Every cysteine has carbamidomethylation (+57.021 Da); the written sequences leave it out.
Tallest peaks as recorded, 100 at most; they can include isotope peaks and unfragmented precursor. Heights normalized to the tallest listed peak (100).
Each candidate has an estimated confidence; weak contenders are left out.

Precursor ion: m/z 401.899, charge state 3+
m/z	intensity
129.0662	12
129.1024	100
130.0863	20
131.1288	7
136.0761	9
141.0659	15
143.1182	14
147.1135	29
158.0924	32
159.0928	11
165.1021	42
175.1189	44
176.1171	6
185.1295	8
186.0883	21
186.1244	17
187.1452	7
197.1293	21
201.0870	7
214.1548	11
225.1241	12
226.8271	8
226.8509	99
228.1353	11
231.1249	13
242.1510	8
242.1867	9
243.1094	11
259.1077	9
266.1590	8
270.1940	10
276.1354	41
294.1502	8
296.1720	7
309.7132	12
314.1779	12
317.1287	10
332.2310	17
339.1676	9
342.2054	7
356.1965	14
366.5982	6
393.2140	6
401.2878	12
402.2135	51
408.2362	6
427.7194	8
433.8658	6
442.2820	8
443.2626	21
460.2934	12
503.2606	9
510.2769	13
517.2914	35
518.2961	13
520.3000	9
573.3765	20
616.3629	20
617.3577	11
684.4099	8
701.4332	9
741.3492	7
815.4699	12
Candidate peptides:
#1 FQLNQLQGKK (99%)
Modified residues: none; Formula: C54H90N16O15; Calculated mass: 1202.6772 Da; Explained intensity: 32%; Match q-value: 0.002; Observed mass: 1202.675 Da; Order taken from the database: F1-Q2, G8-K9
Fragment matches: 129.1024 is y1-H2O, 130.0863 is y1-NH3, 147.1135 is y1, 259.1077 is b2-NH3, 276.1354 is b2, 332.2310 is y3, 356.1965 is int(QLN), 408.2362 is y7 2+, 442.2820 is y4-H2O, 443.2626 is y4-NH3, 460.2934 is y4, 503.2606 is b4, 520.3000 is y9-NH3 2+, 573.3765 is y5, 684.4099 is y6-NH3, 701.4332 is y6, 815.4699 is y7

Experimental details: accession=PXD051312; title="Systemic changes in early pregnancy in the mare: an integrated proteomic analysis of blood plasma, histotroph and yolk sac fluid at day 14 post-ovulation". The biological material was derived from Equus caballus. Conditions of this sample: health: non-pregnant; time: day 14 post-ovulation. Proteolysis: trypsin. Acquired with HCD fragmentation.